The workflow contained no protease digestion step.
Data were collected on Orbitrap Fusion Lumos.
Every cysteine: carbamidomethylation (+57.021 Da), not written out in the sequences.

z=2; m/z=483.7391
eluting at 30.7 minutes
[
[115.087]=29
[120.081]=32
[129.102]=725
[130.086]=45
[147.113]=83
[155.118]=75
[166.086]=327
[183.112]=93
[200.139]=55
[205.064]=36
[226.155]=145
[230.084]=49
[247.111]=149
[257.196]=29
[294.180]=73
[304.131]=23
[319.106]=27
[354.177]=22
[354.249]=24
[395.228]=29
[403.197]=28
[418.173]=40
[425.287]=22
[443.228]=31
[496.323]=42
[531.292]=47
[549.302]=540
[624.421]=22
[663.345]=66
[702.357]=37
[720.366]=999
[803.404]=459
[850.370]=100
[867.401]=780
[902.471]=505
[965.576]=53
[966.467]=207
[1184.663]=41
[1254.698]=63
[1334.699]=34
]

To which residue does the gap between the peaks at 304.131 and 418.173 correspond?
The gap is 114.042, which matches asparagine (N), residue mass 114.043.

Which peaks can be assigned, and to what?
{"120.081": "immonium F", "129.102": "y1-H2O", "130.086": "y1-NH3", "147.113": "y1", "183.112": "b2-CH4SO", "205.064": "int(M(+15.99)G)", "247.111": "b2", "294.180": "y2", "304.131": "b3", "319.106": "int(M(+15.99)GN)", "354.177": "b4-CH4SO", "395.228": "y3", "403.197": "int(PGTF)", "418.173": "b4", "531.292": "y5-H2O", "549.302": "y5", "663.345": "y6", "702.357": "y7-H2O", "720.366": "y7", "803.404": "y8-CH4SO", "850.370": "y8-NH3", "867.401": "y8", "966.467": "parent"}

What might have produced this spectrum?
VM(+15.99)GNPGTFK, 99%

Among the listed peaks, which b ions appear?
b2, b3 and b4.

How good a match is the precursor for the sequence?
Expected m/z 483.7393; deviation -0.4 ppm.

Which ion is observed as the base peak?
m/z 720.366 is y7: the last 7 residues (GNPGTFK), charge 1+.

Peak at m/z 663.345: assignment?
Ion: y6. m/z: 663.345. Corresponds to the last 6 residues (NPGTFK), charge 1+.